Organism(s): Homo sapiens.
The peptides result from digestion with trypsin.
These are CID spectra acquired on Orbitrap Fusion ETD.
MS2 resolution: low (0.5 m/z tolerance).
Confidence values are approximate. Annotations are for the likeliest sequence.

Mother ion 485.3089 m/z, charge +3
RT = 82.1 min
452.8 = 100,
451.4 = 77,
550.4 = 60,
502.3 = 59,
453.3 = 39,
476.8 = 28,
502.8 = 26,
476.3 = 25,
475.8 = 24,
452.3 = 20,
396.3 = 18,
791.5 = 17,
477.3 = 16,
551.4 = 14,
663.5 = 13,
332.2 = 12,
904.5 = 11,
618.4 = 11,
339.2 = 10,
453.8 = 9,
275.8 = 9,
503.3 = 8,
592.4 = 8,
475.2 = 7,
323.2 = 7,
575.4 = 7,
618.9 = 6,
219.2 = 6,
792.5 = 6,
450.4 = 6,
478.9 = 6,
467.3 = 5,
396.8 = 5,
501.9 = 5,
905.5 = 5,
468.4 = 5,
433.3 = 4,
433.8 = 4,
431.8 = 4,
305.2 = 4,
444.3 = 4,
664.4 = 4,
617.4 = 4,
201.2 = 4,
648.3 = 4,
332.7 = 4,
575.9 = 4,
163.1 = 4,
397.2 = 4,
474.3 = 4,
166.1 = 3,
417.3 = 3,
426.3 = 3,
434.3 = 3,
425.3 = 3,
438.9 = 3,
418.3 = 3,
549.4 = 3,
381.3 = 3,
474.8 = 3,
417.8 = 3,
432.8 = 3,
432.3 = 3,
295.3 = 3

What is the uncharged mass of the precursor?
First m/z − 1.00728, then × 3: 1452.905 Da.

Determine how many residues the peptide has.
A total of 7 residues.

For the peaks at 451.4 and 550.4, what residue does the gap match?
gap=99.0; residue=valine (V); residue mass=99.1

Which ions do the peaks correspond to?
451.4	y1 +K(+304.21)
550.4	y2 +V
275.8	y2++
663.5	y3 +L
501.9	y6++ +PLE
549.4	b2 +(+304.21)-FP
791.5	b4 +LE
396.3	b4++
904.5	b5 +L
452.8	b5++
502.8	b6++ +V
433.3	y1-H2O
332.2	y3++ or b3++
551.4	y2 iso1
664.4	y3 iso1

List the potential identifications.
(+304.21)-FPLELVK(+304.21), 99%

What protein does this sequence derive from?
Amphoterin-induced protein 1 (AMIGO1, Q86WK6), residues 173 to 179.

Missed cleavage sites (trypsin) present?
None present.

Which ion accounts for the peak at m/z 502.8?
Ion: b6++. m/z: 502.8. Corresponds to the first 6 residues (FPLELV), charge 2+.

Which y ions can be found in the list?
y1, y2, y3 and y6.